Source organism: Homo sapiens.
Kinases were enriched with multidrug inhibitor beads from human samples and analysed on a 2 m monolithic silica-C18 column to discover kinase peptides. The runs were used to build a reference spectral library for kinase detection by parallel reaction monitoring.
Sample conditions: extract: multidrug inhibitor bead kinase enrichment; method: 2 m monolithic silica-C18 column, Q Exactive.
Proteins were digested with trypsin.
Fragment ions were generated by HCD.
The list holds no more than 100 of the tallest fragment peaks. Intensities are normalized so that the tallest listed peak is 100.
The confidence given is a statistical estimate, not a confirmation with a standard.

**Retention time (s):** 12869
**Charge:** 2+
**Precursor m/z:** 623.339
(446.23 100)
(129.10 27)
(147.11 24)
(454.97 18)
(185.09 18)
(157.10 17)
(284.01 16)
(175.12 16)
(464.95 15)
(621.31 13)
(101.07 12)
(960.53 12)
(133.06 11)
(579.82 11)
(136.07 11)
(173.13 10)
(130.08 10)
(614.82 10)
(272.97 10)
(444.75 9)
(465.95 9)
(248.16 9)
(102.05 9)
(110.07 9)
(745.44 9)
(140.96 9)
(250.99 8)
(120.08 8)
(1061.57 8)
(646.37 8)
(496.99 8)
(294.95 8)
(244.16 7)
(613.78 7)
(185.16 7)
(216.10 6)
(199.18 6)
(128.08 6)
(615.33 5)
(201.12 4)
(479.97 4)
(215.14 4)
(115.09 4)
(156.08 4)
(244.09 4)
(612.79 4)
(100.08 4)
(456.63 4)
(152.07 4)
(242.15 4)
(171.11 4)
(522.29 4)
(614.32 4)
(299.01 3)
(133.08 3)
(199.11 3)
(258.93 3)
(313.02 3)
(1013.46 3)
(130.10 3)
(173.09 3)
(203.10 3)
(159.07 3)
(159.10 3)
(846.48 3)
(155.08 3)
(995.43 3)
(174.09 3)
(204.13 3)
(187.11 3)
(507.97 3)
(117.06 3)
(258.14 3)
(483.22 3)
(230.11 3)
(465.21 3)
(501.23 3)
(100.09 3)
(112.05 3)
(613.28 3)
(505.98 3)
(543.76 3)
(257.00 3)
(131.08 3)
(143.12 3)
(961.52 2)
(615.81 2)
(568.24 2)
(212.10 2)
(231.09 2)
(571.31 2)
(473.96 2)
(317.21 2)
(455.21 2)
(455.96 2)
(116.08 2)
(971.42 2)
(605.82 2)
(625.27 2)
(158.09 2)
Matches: {"SPTNTVTVQ(+0.98)GLK": "99%"}
Molecular formula: C53H92N14O20
Calculated mass: 1244.6612 Da
Intensity explained: 25%
Backbone bonds with an ion: 8 of 11
Source protein: Ephrin type-B receptor 2 (EPHB2, P29323)
Location: 488-499
Organism: Homo sapiens
Marked peaks: {"147.11": "y1", "317.21": "y3", "646.37": "y6", "745.44": "y7", "846.48": "y8", "960.53": "y9", "1061.57": "y10", "579.82": "y11^2", "185.09": "b2", "501.23": "b5", "129.10": "y1-H2O", "130.08": "y1-NH3", "522.29": "y10-H2O^2", "571.31": "y11-NH3^2", "483.22": "b5-H2O", "157.10": "a2", "258.14": "a3", "614.32": "precursor-H2O^2", "614.82": "precursor-NH3^2"}